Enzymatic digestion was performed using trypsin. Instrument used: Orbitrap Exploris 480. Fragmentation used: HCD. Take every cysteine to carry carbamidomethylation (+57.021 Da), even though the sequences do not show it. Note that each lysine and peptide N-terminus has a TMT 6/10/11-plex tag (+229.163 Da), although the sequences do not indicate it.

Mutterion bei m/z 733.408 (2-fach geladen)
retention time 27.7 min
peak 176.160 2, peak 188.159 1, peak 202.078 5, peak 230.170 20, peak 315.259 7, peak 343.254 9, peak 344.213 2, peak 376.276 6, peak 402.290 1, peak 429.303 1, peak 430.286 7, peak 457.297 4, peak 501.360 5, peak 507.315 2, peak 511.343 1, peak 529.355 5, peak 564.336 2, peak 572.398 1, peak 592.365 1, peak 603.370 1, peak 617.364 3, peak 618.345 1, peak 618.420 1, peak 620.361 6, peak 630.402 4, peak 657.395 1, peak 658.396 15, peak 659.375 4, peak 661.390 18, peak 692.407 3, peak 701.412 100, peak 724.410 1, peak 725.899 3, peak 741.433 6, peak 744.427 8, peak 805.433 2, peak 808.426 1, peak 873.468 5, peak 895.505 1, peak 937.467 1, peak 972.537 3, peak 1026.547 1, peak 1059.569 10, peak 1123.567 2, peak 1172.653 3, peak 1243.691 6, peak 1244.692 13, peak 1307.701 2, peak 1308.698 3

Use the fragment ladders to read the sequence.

The precursor m/z of 733.408 at charge 2+ translates to a neutral mass of 1464.801 Da.

y-ion ladder, read starting at the C-terminus, from H2O plus a proton (19.018):
y1 376.276: +357.258 = K(+229.16)
y2 507.315: +131.039 = M
y3 564.336: +57.021 = G
y4 661.390: +97.054 = P
y5 808.426: +147.036 = M(+15.99)
y6 937.467: +129.041 = E
y8 1123.567: +186.100 = maybe S + V; order not shown
Remaining mass between the last y ion and MH+: 342.24 = L/I with the terminal +229.16

The b series is read from the N-terminus and starts from a proton (1.007):
b1 343.254: +342.247 = L/I with the terminal +229.16
b2 430.286: +87.032 = S
b3 529.355: +99.069 = V
b4 658.396: +129.041 = E
b5 805.433: +147.037 = M(+15.99)

We match the spectrum to ISVEM[+15.9949]PGMK, calculated mass 1464.809 Da. Telling L from I takes more than these masses.

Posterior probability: 99%
Marked peaks:
230.170 → cleaved tag
315.259 → a1
343.254 → b1
376.276 → y1
402.290 → a2
430.286 → b2
501.360 → a3
507.315 → y2
511.343 → b3-H2O
529.355 → b3
564.336 → y3
630.402 → a4
658.396 → b4
661.390 → y4
701.412 → prec-CH4SO++
724.410 → prec-H2O++
741.433 → b5-CH4SO
744.427 → y5-CH4SO
805.433 → b5
808.426 → y5
873.468 → y6-CH4SO
895.505 → b7-CH4SO
937.467 → y6
972.537 → y7-CH4SO
1026.547 → b8-CH4SO
1059.569 → y8-CH4SO
1123.567 → y8